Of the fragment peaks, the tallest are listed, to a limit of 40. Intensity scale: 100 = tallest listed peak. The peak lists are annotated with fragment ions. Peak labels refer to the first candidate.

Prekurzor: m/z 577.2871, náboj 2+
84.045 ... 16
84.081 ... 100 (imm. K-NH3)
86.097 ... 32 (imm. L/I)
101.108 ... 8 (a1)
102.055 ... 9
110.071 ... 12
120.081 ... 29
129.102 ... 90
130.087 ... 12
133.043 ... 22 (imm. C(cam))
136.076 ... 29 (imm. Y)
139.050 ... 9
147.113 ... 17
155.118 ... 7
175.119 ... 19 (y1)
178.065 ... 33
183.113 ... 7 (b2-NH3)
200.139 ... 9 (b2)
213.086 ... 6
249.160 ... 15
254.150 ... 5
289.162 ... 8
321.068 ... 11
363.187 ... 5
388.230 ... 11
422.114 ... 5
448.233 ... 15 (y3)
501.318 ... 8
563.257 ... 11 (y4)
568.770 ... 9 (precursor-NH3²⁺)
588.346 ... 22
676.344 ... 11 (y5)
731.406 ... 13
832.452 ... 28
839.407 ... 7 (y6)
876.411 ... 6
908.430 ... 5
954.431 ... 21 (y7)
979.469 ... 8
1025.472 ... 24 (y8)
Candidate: KAS(fo)YLDC(cam)IR (0.90)
PTMs: formylation on S3 and carbamidomethylation on C7
Chemical formula: C49H80N14O16S
Calculated mass: 1152.5597 Da
Matched intensity: 45%
Bonds covered: 7 of 8
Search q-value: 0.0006
From protein: Serotransferrin (TF, P02787)
Position in protein: 61-69
Taxon: Homo sapiens
Precursor neutral mass: 1152.560 Da

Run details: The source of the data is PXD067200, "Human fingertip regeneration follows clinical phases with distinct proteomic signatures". The sample comes from Homo sapiens. Wound fluid proteins separated by gel; gel regions excised, reduced, alkylated, in-gel trypsin digested; retention time peptide standards spiked; nano-LC with trap column, 90 min gradient; Q Exactive HF data-dependent acquisition, label-free. Recorded for this sample: material: wound fluid; clinical group: fingertip amputation wound; treatment: silicone finger cap. Digestion enzyme: trypsin. Run on Q Exactive HF.